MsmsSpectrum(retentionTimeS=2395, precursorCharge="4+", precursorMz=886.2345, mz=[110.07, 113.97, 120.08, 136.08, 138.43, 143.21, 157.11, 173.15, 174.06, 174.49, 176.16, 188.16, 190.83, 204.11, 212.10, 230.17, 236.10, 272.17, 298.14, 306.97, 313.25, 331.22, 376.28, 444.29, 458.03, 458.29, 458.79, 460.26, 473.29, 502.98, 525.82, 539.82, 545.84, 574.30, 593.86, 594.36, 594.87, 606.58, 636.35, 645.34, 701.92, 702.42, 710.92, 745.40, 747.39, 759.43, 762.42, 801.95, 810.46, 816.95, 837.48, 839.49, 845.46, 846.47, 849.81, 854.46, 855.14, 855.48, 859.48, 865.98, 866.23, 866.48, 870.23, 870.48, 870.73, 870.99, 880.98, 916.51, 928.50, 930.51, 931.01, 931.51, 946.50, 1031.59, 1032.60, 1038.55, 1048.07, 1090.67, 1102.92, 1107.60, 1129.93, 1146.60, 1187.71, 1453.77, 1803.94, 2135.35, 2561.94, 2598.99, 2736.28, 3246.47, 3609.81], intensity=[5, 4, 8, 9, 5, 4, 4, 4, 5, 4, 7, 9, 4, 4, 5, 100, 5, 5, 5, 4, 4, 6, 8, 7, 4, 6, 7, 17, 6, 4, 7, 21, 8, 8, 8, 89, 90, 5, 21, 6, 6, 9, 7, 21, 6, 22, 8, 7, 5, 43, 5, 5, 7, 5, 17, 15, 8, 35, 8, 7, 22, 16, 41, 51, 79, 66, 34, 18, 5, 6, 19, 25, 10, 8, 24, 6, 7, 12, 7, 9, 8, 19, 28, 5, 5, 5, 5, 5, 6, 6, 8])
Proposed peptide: (tmt)-TEGGATVTVK(tmt)DDQVFSM(ox)NPPK(tmt)YD(-h2o)K(tmt)
Confidence: 90%
Formula: C146[13C]16H257N33[15N]4O48S
Calculated mass: 3540.8946 Da
Matched intensity: 60%
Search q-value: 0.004
Source protein: Myosin-4 (Myh4, Q5SX39)
Fragment annotation:
* 376.28 = y1 +K(tmt)
* 473.29 = y2 +D(-h2o)
* 636.35 = y3 +Y
* 1090.67 = y5 +PK(tmt)
* 545.84 = y5^2
* 1187.71 = y6 +P
* 594.36 = y6^2
* 331.22 = b1 +(tmt)-T
* 460.26 = b2 +E
* 574.30 = b4 +GG
* 645.34 = b5 +A
* 845.46 = b7 +TV
* 946.50 = b8 +T
* 701.92 = b10^2 +VK(tmt)
* 759.43 = b11^2 +D
* 816.95 = b12^2 +D
* 880.98 = b13^2 +Q
* 930.51 = b14^2 +V
* 1453.77 = b21^2
* 928.50 = b8-H2O
* 1038.55 = b16-H2O^2
* 870.23 = parent-CH4SO^4
* 120.08 = imm F
* 136.08 = imm Y
* 230.17 = tag ion
* 594.87 = y6^2 isotope
* 702.42 = b10^2 isotope
* 870.48 = parent-CH4SO^4 isotope
* 870.73 = parent-CH4SO^4 2nd isotope
* 870.99 = parent-CH4SO^4 3rd isotope

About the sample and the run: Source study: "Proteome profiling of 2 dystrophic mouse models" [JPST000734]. The biological material was derived from Mus musculus. Experimental condition: strain: C57BL/6 background; material: tibialis anterior muscle; health: mixed: healthy and Duchenne muscular dystrophy models; time: 80 weeks of age; multiplexed genotypes: wild type, mdx, mdx52 (3 mice each); fraction: IEF fraction 61. The sample was digested using trypsin. Recorded with HCD fragmentation (instrument: Q Exactive).